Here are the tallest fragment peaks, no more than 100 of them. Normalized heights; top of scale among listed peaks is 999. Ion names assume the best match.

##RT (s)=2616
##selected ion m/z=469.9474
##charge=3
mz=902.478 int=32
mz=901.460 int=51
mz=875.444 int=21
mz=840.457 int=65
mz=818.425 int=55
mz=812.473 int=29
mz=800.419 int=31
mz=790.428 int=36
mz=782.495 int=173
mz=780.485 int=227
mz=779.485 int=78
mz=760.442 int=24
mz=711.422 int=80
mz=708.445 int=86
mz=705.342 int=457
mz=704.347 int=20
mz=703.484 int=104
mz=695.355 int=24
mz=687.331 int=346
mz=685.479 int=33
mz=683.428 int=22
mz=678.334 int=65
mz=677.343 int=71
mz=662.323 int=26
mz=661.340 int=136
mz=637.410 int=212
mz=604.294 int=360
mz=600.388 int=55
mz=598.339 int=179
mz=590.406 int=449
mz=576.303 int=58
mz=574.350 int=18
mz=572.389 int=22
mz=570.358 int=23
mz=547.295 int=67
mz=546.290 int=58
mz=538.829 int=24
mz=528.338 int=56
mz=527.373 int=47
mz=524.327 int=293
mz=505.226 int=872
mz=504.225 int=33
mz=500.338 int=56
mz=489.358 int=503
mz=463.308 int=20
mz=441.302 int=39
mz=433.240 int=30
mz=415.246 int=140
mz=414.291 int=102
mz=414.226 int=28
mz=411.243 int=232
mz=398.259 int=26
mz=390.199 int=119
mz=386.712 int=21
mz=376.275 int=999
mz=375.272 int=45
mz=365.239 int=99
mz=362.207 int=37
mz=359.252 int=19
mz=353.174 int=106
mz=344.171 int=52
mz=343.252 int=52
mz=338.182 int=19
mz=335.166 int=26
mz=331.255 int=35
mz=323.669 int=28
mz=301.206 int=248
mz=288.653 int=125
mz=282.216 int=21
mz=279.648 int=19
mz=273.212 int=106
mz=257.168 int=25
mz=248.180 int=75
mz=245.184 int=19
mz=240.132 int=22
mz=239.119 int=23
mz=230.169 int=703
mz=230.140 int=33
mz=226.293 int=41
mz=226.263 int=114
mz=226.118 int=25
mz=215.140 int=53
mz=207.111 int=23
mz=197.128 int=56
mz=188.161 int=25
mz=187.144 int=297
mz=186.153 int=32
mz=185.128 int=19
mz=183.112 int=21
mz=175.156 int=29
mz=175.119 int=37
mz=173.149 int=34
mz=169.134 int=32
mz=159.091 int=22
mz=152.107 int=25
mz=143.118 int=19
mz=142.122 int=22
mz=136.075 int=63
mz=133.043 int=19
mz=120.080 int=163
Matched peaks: 376.275: y(1)+ +K[TMT6plex], 489.358: y(2)+ +L, 245.184: y(2)++, 590.406: y(3)+ +T, 703.484: y(4)+ +L, 390.199: b(1)+ +[TMT6plex]-C[Carbamidomethyl], 505.226: b(2)+ +D, 604.294: b(3)+ +V, 705.342: b(4)+ +T, 818.425: b(5)+ +L, 359.252: y(1)-NH3+, 685.479: y(4)-H2O+, 687.331: b(4)-H2O+, 800.419: b(5)-H2O+, 901.460: b(6)-H2O+, 362.207: a(1)+, 576.303: a(3)+, 677.343: a(4)+, 790.428: a(5)+, 187.144: int TL-CO, 197.128: int TL-H2O, 215.140: int TL, 133.043: immonium C(cam), 230.169: tag ion
Likeliest peptide: [TMT6plex]-C[Carbamidomethyl]DVTLTLK[TMT6plex] (confidence 0.99)
Modified residues: a TMT 6/10/11-plex tag on the N-terminus, carbamidomethylation on C1 and a TMT 6/10/11-plex tag on K8 | Chemical formula: C56[13C]8H112N12[15N]2O18S | Monoisotopic mass: 1406.8209 Da | Precursor mass error: -0.4 ppm | Share of listed intensity explained: 55% | Backbone bonds with an ion: 7 of 7 | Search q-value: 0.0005 | From protein: NBAS subunit of NRZ tethering complex (NBAS, A2RRP1) | Species: Homo sapiens | Order not shown by the fragments: none

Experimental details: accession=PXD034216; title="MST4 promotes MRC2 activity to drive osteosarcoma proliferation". Sample from Homo sapiens. Sample conditions: strain: SaOS-2; material: osteosarcoma cells; tmt mix: MST4 overexpression and empty vector control, three replicates each. Digest: trypsin. The peptide ions were fragmented by HCD; the mass spectrometer was Orbitrap Fusion.